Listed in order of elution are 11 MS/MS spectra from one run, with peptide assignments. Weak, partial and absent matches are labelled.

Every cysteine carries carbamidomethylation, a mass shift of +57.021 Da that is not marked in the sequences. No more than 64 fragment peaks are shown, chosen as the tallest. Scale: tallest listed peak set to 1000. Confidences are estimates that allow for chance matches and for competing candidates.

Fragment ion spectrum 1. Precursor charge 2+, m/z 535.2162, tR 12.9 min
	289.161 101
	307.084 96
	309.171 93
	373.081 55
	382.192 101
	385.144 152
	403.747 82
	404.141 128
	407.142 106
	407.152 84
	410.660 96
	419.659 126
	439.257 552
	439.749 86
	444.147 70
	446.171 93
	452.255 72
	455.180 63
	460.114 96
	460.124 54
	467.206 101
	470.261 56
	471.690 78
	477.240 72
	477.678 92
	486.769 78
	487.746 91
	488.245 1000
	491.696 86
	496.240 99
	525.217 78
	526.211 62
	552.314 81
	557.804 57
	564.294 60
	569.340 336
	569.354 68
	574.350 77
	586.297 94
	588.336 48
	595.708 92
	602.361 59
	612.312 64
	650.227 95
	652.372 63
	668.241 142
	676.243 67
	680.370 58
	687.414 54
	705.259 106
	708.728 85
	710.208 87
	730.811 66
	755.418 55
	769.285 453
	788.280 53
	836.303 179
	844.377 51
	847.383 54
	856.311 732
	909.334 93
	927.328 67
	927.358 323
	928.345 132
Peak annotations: [(668.24, "y4"), (769.29, "y5"), (385.14, "y5++"), (856.31, "y6"), (927.36, "y7"), (650.23, "y4-H2O"), (419.66, "y6-H2O++"), (909.33, "y7-H2O"), (455.18, "y7-H2O++"), (526.21, "precursor-H2O++"), (460.11, "internal TDY[+79.9663]")]
Assignment: AAASTDY[+79.9663]YK
Conf.: 0.70
Also possible: AAASTDYY[+79.9663]K - 0.30
Protein's organism: Homo sapiens | Observed mass: 1068.418 Da

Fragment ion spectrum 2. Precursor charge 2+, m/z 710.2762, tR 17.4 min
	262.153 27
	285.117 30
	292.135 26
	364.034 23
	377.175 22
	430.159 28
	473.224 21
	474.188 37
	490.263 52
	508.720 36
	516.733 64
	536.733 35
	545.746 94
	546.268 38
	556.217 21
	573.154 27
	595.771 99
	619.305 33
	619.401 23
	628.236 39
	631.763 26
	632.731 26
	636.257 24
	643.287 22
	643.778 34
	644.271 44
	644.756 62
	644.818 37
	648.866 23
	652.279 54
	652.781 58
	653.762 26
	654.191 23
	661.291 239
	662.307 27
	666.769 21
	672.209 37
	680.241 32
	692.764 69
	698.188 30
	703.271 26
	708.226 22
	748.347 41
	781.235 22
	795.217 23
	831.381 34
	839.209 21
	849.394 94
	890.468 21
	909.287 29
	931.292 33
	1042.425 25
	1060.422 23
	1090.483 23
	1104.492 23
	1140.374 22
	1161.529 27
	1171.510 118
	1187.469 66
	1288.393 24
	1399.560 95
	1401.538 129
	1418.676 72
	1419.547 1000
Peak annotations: [(262.15, "y2"), (377.18, "y3"), (490.26, "y4"), (619.31, "y5"), (748.35, "y6"), (849.39, "y7"), (1187.47, "y10"), (644.76, "y11++"), (672.21, "b6"), (831.38, "y7-H2O"), (516.73, "y9-H3PO4++"), (595.77, "y11-H3PO4++"), (654.19, "b6-H2O"), (703.27, "b7-H3PO4"), (1060.42, "b10-H3PO4"), (661.29, "precursor-H3PO4++"), (1419.55, "precursor"), (473.22, "internal TEEI")]
Assignment: MTGS[+79.9663]NTEEIDSR
Conf.: 0.95
Also possible: none
Chemical formula: C51H87N16O27PS | Backbone bonds with an ion: 8 of 11 | Protein's organism: Homo sapiens | Observed mass: 1418.538 Da

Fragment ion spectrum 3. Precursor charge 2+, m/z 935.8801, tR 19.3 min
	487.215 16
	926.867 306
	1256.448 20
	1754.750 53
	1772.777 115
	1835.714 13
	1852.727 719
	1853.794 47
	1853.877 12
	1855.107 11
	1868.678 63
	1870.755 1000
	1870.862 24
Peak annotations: [(1256.45, "y9"), (487.22, "b4"), (926.87, "precursor-H2O++"), (1870.76, "precursor")]
Assignment: QQTEKPES[+79.9663]EDEWER
Conf.: 0.60
Also possible: something unlisted - 0.40
Observed mass: 1869.746 Da

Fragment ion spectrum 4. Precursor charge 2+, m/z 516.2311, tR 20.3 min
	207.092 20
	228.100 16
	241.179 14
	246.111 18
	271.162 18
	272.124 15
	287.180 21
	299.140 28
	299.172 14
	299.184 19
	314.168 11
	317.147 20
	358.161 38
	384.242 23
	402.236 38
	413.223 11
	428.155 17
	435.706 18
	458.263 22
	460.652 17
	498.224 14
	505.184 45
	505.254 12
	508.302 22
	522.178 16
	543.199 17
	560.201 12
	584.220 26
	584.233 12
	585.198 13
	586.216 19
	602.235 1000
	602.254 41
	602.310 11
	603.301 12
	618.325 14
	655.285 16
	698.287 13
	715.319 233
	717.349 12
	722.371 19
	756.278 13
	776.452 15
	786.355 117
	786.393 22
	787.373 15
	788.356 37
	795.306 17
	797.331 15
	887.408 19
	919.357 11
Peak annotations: [(505.18, "y3"), (602.24, "y4"), (715.32, "y5"), (358.16, "y5++"), (786.36, "y6"), (887.41, "y7"), (246.11, "b3"), (317.15, "b4"), (584.22, "y4-H2O"), (698.29, "y5-NH3"), (228.10, "b3-H2O"), (299.14, "b4-H2O")]
Assignment: SGTALPSY[+79.9663]R
Conf.: 0.99
Also possible: none
Chemical formula: C41H67N12O17P | Backbone bonds with an ion: 5 of 8 | Protein's organism: Homo sapiens | Observed mass: 1030.448 Da

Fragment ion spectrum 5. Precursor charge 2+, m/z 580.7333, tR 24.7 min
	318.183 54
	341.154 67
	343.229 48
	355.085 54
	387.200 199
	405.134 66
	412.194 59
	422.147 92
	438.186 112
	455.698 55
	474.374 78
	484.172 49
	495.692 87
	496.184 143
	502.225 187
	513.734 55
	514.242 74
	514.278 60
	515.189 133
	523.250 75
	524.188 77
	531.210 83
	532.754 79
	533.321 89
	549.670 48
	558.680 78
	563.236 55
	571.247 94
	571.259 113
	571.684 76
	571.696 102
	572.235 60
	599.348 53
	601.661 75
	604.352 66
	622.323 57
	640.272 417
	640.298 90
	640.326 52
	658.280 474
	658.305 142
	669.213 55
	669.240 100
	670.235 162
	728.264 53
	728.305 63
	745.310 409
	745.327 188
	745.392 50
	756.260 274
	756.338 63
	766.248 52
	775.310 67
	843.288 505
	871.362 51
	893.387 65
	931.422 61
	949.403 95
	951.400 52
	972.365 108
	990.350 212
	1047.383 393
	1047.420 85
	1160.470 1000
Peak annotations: [(387.20, "y3"), (502.23, "y4"), (669.21, "y5"), (756.26, "y6"), (843.29, "y7"), (422.15, "y7++"), (990.35, "y8"), (1047.38, "y9"), (524.19, "y9++"), (318.18, "b3"), (571.25, "y5-H3PO4"), (658.28, "y6-H3PO4"), (745.31, "y7-H3PO4"), (972.37, "y8-H2O"), (949.40, "y9-H3PO4"), (515.19, "y9-H2O++"), (1160.47, "precursor")]
Assignment: LGFSSS[+79.9663]DPDR
Conf.: 0.95
Also possible: LGFSS[+79.9663]SDPDR - 0.05
Chemical formula: C45H70N13O21P | Backbone bonds with an ion: 7 of 9 | Protein's organism: Homo sapiens | Observed mass: 1159.452 Da

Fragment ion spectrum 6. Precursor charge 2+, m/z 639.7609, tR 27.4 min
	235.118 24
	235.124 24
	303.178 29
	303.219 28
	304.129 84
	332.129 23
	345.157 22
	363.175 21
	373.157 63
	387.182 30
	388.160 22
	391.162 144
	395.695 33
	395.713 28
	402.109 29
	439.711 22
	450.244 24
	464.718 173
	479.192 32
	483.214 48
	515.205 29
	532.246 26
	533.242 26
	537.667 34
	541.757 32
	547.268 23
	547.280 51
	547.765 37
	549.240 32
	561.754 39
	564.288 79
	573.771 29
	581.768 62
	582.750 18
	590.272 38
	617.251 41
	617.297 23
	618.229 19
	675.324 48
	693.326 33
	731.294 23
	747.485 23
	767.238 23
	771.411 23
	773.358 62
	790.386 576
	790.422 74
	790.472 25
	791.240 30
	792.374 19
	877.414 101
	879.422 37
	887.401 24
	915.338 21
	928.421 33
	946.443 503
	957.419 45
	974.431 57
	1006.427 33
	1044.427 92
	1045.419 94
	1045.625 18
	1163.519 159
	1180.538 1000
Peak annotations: [(303.18, "y2"), (450.24, "y3"), (564.29, "y4"), (693.33, "y5"), (790.39, "y6"), (395.70, "y6++"), (877.41, "y7"), (1044.43, "y8"), (402.11, "b3"), (547.27, "y4-NH3"), (675.32, "y5-H2O"), (773.36, "y6-NH3"), (387.18, "y6-NH3++"), (946.44, "y8-H3PO4"), (304.13, "b3-H3PO4"), (391.16, "b4-H3PO4"), (617.25, "b6-H3PO4"), (731.29, "b7-H3PO4"), (1006.43, "b9-H3PO4")]
Assignment: SFS[+79.9663]SPENFQR
Conf.: 0.90
Also possible: SFSS[+79.9663]PENFQR - 0.05
Chemical formula: C52H76N15O21P | Backbone bonds with an ion: 7 of 9 | Protein's organism: Homo sapiens | Observed mass: 1277.507 Da

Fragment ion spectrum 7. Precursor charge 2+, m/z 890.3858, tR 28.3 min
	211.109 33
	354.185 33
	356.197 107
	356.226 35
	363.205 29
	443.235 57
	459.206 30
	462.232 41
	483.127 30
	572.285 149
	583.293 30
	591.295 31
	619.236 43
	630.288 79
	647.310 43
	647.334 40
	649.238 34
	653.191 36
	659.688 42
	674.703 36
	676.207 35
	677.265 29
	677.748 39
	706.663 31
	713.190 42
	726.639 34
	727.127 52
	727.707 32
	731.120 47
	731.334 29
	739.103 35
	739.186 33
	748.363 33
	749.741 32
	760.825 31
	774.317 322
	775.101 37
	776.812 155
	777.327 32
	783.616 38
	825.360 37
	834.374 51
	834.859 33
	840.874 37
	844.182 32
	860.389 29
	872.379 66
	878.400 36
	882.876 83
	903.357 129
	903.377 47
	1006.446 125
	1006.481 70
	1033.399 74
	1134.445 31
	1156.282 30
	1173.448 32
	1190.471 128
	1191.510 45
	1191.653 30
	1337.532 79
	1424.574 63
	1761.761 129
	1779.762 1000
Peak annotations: [(677.27, "y5"), (774.32, "y6"), (903.36, "y7"), (1190.47, "y10"), (1337.53, "y11"), (1424.57, "y12"), (776.81, "y13++"), (356.20, "b3"), (647.31, "b6"), (748.36, "b7"), (1006.45, "b9"), (1173.45, "y10-NH3"), (211.11, "b2-NH3"), (572.29, "b5-H2O"), (630.29, "b6-NH3"), (731.33, "b7-NH3"), (860.39, "b8-NH3"), (1779.76, "precursor")]
Assignment: NLQSFGTEEPAY[+79.9663]STR
Conf.: 0.99
Also possible: none
Chemical formula: C73H111N20O30P | Backbone bonds with an ion: 9 of 14 | Protein's organism: Homo sapiens | Observed mass: 1778.757 Da

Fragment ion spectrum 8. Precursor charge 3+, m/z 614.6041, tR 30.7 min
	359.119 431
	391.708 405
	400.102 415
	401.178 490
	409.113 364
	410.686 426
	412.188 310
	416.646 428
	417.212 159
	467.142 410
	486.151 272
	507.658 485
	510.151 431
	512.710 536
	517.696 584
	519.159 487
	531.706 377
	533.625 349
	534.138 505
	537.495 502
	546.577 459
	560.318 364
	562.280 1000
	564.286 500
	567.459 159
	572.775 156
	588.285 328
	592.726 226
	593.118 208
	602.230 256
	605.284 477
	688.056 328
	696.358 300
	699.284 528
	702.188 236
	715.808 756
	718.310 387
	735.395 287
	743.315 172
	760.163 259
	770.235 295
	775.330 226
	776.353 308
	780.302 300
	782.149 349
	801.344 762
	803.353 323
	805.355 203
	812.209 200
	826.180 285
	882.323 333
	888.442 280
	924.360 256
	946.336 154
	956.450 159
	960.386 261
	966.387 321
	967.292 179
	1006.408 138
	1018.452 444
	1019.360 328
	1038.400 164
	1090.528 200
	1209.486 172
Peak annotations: [(562.28, "y4"), (715.81, "y11++"), (412.19, "b4"), (801.34, "b7"), (1209.49, "b10"), (512.71, "y8-NH3++")]
Assignment: DAPQPYELNT[+79.9663]AINCR
Conf.: 0.75
Also possible: DAPQPY[+79.9663]ELNTAINCR - 0.10
Protein's organism: Homo sapiens | Observed mass: 1840.790 Da

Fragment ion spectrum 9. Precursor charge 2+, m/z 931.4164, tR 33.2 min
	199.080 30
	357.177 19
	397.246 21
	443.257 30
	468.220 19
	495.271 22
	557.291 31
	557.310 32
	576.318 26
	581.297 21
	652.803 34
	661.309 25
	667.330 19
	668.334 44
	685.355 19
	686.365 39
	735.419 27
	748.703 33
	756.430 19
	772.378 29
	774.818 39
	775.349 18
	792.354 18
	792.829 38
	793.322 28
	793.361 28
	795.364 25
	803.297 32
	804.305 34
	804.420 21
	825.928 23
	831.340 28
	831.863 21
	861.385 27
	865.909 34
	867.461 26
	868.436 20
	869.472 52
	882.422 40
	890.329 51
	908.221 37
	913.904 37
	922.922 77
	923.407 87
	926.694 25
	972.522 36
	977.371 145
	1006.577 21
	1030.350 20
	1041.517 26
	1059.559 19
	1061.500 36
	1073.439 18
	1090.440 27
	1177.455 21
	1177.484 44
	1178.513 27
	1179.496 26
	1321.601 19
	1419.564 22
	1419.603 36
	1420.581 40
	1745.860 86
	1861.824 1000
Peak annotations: [(803.30, "y6"), (890.33, "y7"), (977.37, "y8"), (1090.44, "y9"), (1177.48, "y10"), (1419.56, "y12"), (774.82, "y13++"), (443.26, "b4"), (557.29, "b5"), (685.36, "b6"), (772.38, "b7"), (792.35, "y7-H3PO4"), (1073.44, "y9-NH3"), (1321.60, "y12-H3PO4"), (661.31, "y12-H3PO4++"), (667.33, "b6-H2O"), (668.33, "b6-NH3"), (867.46, "b8-H2O"), (868.44, "b8-NH3"), (1041.52, "b10-H2O"), (882.42, "precursor-H3PO4++"), (1861.82, "precursor"), (357.18, "internal LEN")]
Assignment: SLLENQSLSSSCES[+79.9663]LK
Conf.: 0.75
Also possible: SLLENQSLSSS[+79.9663]CESLK - 0.25
Protein's organism: Homo sapiens | Observed mass: 1860.818 Da

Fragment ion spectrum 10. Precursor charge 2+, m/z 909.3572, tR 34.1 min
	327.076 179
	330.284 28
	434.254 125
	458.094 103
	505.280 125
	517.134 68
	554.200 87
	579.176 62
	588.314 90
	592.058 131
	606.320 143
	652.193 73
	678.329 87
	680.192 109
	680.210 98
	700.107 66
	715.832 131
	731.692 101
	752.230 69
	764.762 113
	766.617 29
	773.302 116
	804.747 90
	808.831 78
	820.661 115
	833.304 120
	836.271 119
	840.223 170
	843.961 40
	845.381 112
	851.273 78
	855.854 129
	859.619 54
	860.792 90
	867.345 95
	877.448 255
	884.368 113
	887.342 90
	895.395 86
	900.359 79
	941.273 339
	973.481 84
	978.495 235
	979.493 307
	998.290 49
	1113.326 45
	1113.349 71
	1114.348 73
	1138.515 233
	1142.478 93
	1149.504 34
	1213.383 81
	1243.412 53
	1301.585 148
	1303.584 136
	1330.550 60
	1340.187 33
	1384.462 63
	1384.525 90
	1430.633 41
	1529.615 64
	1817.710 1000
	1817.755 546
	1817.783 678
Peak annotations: [(505.28, "y4"), (606.32, "y5"), (877.45, "y8"), (978.50, "y9"), (1138.52, "y10"), (1301.59, "y11"), (517.13, "b4"), (680.19, "b5"), (840.22, "b6"), (941.27, "b7"), (998.29, "b8"), (1113.33, "b9"), (1384.46, "b12"), (588.31, "y5-H2O"), (900.36, "precursor-H2O++"), (1817.71, "precursor")]
Assignment: SDAY[+79.9663]YCTGDVTAWTK
Conf.: 0.98
Also possible: none
Chemical formula: C76H109N18O30PS | Backbone bonds with an ion: 9 of 14 | Protein's organism: Homo sapiens | Observed mass: 1816.700 Da

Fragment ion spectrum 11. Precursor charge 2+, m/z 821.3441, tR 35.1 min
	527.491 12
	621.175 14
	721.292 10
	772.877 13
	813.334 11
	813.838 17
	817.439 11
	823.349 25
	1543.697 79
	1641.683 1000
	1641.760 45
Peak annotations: [(817.44, "y7"), (621.18, "b5"), (1641.68, "precursor")]
Assignment: HNS[+79.9663]SDGFFNNGPLR
Conf.: 0.30
Also possible: HNSS[+79.9663]DGFFNNGPLR - 0.30; something unlisted - 0.40
Observed mass: 1640.674 Da

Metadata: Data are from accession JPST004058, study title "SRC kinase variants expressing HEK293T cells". The sample originates from Homo sapiens. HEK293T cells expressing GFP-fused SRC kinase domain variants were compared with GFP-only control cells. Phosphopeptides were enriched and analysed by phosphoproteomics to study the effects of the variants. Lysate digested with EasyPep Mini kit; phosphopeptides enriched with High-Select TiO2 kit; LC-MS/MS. Experimental condition: strain: HEK293T; material: cell lysate; extract: TiO2 phosphopeptide enrichment. Proteolysis was carried out with trypsin.